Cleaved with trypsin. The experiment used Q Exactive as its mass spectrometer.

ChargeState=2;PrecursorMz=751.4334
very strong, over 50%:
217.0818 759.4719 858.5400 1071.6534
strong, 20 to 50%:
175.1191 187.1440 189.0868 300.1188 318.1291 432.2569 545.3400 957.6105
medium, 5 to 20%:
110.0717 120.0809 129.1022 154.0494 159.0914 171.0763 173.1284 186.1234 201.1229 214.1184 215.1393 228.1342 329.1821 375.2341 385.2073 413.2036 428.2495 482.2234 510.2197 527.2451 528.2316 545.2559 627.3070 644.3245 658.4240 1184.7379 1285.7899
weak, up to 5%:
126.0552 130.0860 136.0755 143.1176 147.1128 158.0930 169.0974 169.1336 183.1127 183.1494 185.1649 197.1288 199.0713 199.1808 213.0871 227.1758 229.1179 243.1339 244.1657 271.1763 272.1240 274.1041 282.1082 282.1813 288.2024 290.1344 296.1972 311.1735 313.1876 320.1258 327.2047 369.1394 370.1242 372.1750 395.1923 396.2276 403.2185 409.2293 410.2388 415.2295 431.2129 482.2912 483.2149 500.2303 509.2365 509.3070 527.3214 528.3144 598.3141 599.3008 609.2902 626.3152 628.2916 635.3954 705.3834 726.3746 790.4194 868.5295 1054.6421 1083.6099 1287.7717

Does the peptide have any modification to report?
No.

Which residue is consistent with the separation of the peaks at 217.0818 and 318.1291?
Taking the difference yields 101.0473, in agreement with threonine (T), residue mass 101.0477.

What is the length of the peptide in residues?
Number of residues: 14.

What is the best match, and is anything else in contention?
* SETLNVVTLLGSLR: almost certain, 99%

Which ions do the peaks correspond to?
mz,ion
158.0930,y_1-17
173.1284,int. VT-28
175.1191,y_1
183.1127,int. VT-18
186.1234,int. NV-28
187.1440,int. TL-28
189.0868,a_2
197.1288,int. TL-18
199.0713,b_2-18
199.1808,int. LL-28
201.1229,int. VT
214.1184,int. NV
215.1393,int. TL
217.0818,b_2
227.1758,int. LL
228.1342,int. LN
271.1763,y_2-17
288.2024,y_2
290.1344,a_3
300.1188,b_3-18
311.1735,int. TLN-18
313.1876,int. NVV
318.1291,b_3
327.2047,int. LNV
329.1821,int. TLN
375.2341,y_3
403.2185,a_4
413.2036,b_4-18
415.2295,y_4-17
428.2495,int. TLNV
431.2129,b_4
432.2569,y_4
527.2451,b_5-18
528.2316,b_5-17
528.3144,y_5-17
545.2559,b_5
545.3400,y_5
626.3152,b_6-18
644.3245,b_6
658.4240,y_6
759.4719,y_7
858.5400,y_8
957.6105,y_9
1071.6534,y_10
1184.7379,y_11
1285.7899,y_12

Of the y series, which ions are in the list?
y1, y2, y3, y4, y5, y6, y7, y8, y9, y10, y11 and y12.

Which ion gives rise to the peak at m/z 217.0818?
The peak at m/z 217.0818 is the ion b_2, which here means the first 2 residues (SE), charge 1+.

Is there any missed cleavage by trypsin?
No missed cleavages.

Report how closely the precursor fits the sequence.
Theoretical m/z = 751.4329, thus error = +0.7 ppm.